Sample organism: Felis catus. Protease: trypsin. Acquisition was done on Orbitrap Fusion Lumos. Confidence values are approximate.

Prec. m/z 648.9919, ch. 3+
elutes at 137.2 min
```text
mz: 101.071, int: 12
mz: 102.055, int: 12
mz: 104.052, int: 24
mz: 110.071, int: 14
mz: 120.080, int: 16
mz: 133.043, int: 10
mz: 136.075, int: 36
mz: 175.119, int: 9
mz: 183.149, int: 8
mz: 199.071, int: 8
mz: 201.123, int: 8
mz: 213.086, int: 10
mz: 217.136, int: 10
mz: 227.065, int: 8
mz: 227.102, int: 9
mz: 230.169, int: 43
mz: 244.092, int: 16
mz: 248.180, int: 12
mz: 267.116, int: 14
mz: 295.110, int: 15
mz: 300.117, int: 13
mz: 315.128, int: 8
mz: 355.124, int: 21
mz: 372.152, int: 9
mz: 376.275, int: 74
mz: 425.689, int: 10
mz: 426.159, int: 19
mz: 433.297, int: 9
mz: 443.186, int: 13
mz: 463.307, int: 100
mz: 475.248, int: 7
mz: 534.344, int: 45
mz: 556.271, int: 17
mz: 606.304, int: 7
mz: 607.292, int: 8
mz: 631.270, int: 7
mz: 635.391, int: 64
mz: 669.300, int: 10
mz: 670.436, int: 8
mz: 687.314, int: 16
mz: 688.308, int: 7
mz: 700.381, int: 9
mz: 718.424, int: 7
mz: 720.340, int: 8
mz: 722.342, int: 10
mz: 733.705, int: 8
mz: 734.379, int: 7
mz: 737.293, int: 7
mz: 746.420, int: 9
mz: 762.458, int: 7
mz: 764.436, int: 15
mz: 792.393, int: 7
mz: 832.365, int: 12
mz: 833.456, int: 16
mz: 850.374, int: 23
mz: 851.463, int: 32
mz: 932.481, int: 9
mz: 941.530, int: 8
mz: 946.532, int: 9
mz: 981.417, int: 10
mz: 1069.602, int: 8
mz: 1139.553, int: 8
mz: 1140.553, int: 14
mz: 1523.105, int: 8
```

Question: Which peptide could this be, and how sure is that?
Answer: QDQAIMYMLSETASK[TMT6plex] (confidence 99%)

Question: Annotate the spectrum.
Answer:
101.071 a1
102.055 Imm-E
104.052 Imm-M
136.075 Imm-Y
201.123 int LS
227.065 b2-NH3
230.169 whole tag
244.092 b2
267.116 int MY-CO
295.110 int MY
315.128 int DQA
355.124 b3-NH3
372.152 b3
376.275 y1
426.159 b4-NH3
443.186 b4
463.307 y2
534.344 y3
556.271 b5
606.304 y14^3
635.391 y4
669.300 b6-H2O
687.314 b6
746.420 y5-H2O
764.436 y5
832.365 b7-H2O
833.456 y6-H2O
850.374 b7
851.463 y6
946.532 y7-H2O
981.417 b8